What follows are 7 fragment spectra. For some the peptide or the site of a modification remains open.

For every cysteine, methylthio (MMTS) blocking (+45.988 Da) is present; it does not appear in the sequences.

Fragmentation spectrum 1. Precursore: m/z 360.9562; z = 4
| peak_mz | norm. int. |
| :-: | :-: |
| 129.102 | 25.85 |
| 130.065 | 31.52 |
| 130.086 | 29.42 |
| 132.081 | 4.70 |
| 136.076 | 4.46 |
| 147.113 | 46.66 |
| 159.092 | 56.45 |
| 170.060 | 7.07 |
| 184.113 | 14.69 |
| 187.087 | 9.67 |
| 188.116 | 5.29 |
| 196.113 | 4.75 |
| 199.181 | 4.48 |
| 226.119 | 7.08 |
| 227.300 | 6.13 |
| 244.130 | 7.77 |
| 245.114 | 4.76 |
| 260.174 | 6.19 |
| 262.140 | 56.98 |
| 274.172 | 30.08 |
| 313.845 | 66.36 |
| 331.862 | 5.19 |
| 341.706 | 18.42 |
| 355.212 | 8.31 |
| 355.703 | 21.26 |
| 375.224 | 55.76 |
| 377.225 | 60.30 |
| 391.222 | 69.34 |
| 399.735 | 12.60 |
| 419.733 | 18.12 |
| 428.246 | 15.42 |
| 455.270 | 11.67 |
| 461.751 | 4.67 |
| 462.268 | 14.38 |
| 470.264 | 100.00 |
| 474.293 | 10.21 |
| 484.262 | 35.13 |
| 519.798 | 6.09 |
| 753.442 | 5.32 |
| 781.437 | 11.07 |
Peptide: RSFK[+28.0313]YAWVLDK - 55% or R[+28.0313]SFKYAWVLDK - 30%
Annotation, taking the likeliest candidate: y1-H2O 129.10, y1-NH3 130.09, immonium Y 136.08, y1 147.11, immonium W 159.09, y3 2+ 188.12, y2-H2O 244.13, y2-NH3 245.11, y2 262.14, b4 2+ 274.17, b5 2+ 355.70, y3 375.22, b6 2+ 391.22, y4 474.29, b7 2+ 484.26, a6 753.44, b6 781.44

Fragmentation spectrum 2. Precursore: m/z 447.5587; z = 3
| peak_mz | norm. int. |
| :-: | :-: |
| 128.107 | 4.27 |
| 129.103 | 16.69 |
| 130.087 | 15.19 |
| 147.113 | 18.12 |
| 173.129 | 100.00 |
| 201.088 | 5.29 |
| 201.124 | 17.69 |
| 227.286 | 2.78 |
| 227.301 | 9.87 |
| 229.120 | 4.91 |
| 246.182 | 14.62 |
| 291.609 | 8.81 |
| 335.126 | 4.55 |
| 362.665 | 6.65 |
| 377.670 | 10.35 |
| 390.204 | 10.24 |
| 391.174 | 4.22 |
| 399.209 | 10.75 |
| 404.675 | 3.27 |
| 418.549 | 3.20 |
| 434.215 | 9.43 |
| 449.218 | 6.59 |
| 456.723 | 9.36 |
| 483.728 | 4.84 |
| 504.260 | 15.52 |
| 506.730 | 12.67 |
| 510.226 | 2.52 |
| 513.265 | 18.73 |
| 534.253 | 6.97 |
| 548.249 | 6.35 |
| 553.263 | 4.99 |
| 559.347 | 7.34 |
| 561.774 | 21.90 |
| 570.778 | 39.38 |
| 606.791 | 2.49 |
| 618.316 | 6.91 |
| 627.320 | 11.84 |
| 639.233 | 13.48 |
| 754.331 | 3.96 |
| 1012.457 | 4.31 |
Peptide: SLDLDSIIAEVK, carrying a calcium ion in place of two protons (+37.947 Da) at an undetermined site - 90%
Protein: Keratin, type II cytoskeletal 1 (KRT1, P04264)
Species: Homo sapiens
Annotation: y1-H2O 129.10, y1-NH3 130.09, y1 147.11, a2 173.13, b2 201.12, internal LD 229.12, y2 246.18, y7-H2O 2+ 390.20, y7 2+ 399.21, y11 3+ 418.55, y8 2+ 456.72, y9-H2O 2+ 504.26, y9 2+ 513.27, y10-H2O 2+ 561.77, y10 2+ 570.78, y11-H2O 2+ 618.32, y11 2+ 627.32

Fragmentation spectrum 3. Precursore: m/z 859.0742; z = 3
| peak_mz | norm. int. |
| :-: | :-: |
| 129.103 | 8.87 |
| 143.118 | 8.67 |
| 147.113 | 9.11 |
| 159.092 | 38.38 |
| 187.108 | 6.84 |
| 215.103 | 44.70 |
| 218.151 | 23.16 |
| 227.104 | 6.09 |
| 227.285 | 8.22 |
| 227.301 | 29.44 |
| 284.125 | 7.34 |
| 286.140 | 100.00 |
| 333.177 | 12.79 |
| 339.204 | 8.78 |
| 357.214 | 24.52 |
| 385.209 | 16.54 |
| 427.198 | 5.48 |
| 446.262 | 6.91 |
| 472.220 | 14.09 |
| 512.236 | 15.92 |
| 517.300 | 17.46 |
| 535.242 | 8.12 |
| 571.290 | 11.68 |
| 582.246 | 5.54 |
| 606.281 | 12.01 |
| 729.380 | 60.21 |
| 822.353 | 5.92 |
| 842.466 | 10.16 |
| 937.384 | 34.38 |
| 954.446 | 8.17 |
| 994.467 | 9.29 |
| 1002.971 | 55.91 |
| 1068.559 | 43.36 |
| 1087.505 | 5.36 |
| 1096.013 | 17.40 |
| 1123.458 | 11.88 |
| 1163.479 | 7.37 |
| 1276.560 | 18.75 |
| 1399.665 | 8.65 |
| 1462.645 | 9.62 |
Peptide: VDAVWPGWGHASEN[+0.9840]PELPDALDAK - 95%
PTMs: deamidation on N14
Annotation: y1-H2O 129.10, y1 147.11, immonium W 159.09, a2 187.11, b2 215.10, y2 218.15, internal PE 227.10, internal PDA 284.13, b3 286.14, y3 333.18, a4 357.21, b4 385.21, y4 446.26, internal DAVW 472.22, internal PDALD 512.24, y5 517.30, internal PGWGH 535.24, b5 571.29, internal PGWGHA 606.28, y7 729.38, y8 842.47, y18 2+ 954.45, y19-NH3 2+ 994.47, y19 2+ 1002.97, y10 1068.56, b10-H2O 1087.51, y20 2+ 1096.01, y13 1399.67

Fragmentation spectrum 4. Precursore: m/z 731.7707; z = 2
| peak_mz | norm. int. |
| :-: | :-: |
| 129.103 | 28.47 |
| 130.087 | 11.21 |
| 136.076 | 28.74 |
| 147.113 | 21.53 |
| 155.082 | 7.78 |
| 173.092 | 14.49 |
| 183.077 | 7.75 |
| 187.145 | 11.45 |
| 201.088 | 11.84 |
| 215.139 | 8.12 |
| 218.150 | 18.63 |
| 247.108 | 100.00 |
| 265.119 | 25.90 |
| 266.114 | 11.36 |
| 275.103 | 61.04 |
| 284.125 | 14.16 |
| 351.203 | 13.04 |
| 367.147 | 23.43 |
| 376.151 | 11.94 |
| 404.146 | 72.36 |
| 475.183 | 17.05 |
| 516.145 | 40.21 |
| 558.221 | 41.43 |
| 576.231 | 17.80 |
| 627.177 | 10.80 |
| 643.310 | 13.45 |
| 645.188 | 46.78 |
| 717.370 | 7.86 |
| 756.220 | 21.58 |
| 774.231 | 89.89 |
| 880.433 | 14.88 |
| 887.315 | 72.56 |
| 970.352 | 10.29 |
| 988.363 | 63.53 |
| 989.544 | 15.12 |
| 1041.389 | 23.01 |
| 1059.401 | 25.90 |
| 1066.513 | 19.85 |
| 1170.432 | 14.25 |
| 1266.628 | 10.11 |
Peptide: EYE[-18.0106]ATLEECCAK - 65% or E[-18.0106]YEATLEECCAK - 20%
Protein: Albumin (ALB, P02769)
Species: Bos taurus
Annotation, taking the likeliest candidate: y1-H2O 129.10, y1-NH3 130.09, immonium Y 136.08, y1 147.11, internal E[-18.0106]A-CO 155.08, internal AT 173.09, internal E[-18.0106]A 183.08, internal TL-CO 187.15, internal TL 215.14, y2 218.15, a2 265.12, internal E[-18.0106]AT-H2O 266.11, b2-H2O 275.10, internal E[-18.0106]AT 284.13, y3 367.15, a3 376.15, b3 404.15, b4 475.18, y4 516.15, b5-H2O 558.22, b5 576.23, y5-H2O 627.18, y5 645.19, y6-H2O 756.22, y6 774.23, y7 887.32, y8-H2O 970.35, y8 988.36, y9-H2O 1041.39, y9 1059.40, y10 1170.43

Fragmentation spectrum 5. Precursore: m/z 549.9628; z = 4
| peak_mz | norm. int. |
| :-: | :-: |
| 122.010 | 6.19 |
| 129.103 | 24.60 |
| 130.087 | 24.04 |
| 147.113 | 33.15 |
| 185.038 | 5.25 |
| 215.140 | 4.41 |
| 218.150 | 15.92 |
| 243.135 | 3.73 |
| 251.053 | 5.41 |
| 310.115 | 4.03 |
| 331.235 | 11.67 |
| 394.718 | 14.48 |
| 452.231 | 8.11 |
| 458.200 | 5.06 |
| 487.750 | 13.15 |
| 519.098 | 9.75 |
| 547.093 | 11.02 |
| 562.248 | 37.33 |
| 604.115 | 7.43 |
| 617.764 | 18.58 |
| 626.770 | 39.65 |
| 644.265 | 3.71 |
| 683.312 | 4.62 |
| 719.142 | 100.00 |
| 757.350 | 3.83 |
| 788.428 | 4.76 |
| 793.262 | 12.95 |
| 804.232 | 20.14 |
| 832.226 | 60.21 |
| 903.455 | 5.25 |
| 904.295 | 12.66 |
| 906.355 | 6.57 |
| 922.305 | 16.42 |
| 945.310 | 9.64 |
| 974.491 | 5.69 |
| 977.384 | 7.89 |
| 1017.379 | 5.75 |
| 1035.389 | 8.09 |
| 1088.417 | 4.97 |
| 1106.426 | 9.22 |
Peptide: [-18.0106]-ECCHGDLLECADDRADLAK - 75% or anything else - 25%
Annotation: y1-H2O 129.10, y1-NH3 130.09, y1 147.11, internal LE-CO 215.14, y2 218.15, internal LE 243.14, internal HGD 310.12, y3 331.24, y7 2+ 394.72, y8 2+ 452.23, internal ADDR 458.20, y9 2+ 487.75, a4 519.10, b4 547.09, y10 2+ 562.25, b5 604.12, y11-H2O 2+ 617.76, y11 2+ 626.77, y12 2+ 683.31, b6 719.14, y7 788.43, a7 804.23, b7 832.23, y8 903.46, b8 945.31, y9 974.49

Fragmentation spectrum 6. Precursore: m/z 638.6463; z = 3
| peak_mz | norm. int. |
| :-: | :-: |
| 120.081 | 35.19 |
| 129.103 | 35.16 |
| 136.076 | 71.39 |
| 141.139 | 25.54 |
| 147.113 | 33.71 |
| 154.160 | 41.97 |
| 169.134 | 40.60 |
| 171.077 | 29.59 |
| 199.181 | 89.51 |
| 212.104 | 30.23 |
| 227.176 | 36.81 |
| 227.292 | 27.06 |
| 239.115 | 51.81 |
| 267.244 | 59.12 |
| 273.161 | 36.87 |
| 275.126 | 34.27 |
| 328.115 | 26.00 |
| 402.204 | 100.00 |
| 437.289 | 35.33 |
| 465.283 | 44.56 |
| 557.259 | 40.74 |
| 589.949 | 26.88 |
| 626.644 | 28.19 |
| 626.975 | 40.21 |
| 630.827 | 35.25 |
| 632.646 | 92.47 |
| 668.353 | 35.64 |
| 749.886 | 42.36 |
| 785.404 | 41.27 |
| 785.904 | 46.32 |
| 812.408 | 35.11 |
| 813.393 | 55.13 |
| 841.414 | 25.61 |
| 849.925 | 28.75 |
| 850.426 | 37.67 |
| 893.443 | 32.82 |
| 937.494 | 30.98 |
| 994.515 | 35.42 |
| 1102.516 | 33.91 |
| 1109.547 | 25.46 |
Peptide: QSEAYANIELLQQQIK + a calcium ion in place of two protons (+37.947 Da) (site open) - 40% or anything else - 60%
Annotation: y1-H2O 129.10, immonium Y 136.08, y1 147.11, b3-NH3 328.12, p-H2O 3+ 632.65, y11 2+ 668.35, y12 2+ 749.89, y13 2+ 785.40, y13 2+ 13C 785.90, y14-NH3 2+ 841.41, y14 2+ 849.93, y14 2+ 13C 850.43, y15 2+ 893.44

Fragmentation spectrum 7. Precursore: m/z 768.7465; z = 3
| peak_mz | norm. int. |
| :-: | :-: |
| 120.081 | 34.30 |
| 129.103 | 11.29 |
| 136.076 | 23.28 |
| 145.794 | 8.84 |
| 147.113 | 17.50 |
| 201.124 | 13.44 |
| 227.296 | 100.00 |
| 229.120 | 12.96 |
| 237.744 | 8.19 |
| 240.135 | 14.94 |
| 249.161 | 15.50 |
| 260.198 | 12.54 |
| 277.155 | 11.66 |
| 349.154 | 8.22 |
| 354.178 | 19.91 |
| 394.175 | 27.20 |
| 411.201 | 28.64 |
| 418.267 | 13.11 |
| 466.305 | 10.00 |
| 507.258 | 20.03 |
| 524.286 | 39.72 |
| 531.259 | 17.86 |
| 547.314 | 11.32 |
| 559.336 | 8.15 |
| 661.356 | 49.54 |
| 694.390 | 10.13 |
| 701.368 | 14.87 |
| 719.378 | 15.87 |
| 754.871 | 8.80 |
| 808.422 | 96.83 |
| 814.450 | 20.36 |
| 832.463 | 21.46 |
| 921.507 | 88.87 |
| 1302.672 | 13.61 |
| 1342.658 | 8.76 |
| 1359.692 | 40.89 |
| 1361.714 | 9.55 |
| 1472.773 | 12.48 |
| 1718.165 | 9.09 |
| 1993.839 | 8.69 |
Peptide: IYGQTVGIIGN[-17.0265]NGILFNESALK - 35% or IYGQTVGIIGNN[-17.0265]GILFNESALK - 35% or anything else - 30%
Annotation, taking the likeliest candidate: immonium F 120.08, y1-H2O 129.10, immonium Y 136.08, y1 147.11, y4-NH3 2+ 201.12, a2 249.16, y2 260.20, b2 277.16, internal YGQ 349.15, y4 418.27, y5 547.31, y6 661.36, b7-H2O 701.37, b7 719.38, y7 808.42, b8-H2O 814.45, b8 832.46, y8 921.51, y12 1302.67, y13-NH3 1342.66, y13 1359.69, y14 1472.77

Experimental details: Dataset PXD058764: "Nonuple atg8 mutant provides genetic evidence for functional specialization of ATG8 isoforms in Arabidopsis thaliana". Sample organism: Arabidopsis thaliana. Experimental condition: strain: Col-0; material: seedlings, 7-day-old; extract: streptavidin pull-down of biotinylated proteins, on-bead trypsin digest. The peptides come from proteins digested with trypsin. Mass spectrometer: Orbitrap Exploris 480. Fragmentation method: HCD.